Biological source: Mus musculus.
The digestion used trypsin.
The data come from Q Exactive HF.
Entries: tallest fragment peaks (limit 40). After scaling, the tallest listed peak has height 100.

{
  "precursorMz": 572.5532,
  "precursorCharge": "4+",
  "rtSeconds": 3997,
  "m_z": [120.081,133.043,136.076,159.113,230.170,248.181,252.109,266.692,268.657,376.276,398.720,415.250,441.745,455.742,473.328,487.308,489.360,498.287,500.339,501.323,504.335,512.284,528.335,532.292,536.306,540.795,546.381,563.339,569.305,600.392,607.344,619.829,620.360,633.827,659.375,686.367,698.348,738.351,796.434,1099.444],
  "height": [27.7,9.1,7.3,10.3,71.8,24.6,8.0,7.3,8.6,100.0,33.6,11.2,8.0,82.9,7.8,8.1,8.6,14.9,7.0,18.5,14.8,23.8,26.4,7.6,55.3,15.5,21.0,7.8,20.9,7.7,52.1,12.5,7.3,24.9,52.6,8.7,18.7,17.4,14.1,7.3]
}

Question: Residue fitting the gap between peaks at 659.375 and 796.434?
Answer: The spacing of 137.059 matches histidine (H), whose residue mass is 137.059.

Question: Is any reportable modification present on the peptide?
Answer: Yes, namely a TMT 6/10/11-plex tag on the N-terminus, carbamidomethylation on C16 and a TMT 6/10/11-plex tag on K17.

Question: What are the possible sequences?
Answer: (tmt)-ANLMHNLGGEEVSVAC(cam)K(tmt), probability 0.99

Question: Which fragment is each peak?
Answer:
| m/z | ion |
|---|---|
| 376.276 | y1+ |
| 536.306 | y2+ |
| 268.657 | y2++ |
| 607.344 | y3+ |
| 415.250 | b2+ |
| 528.335 | b3+ |
| 659.375 | b4+ |
| 796.434 | b5+ |
| 398.720 | b5++ |
| 455.742 | b6++ |
| 512.284 | b7++ |
| 540.795 | b8++ |
| 569.305 | b9++ |
| 633.827 | b10++ |
| 698.348 | b11++ |
| 500.339 | a3+ |
| 252.109 | internal HN |
| 133.043 | imm. C(cam) |
| 230.170 | whole tag |

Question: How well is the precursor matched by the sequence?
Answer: A theoretical m/z of 572.5539 puts the error at -1.3 ppm.

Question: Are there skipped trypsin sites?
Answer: No missed sites.

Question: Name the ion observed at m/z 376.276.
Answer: At m/z 376.276: y1+, corresponding to the last residue (K), charge 1+.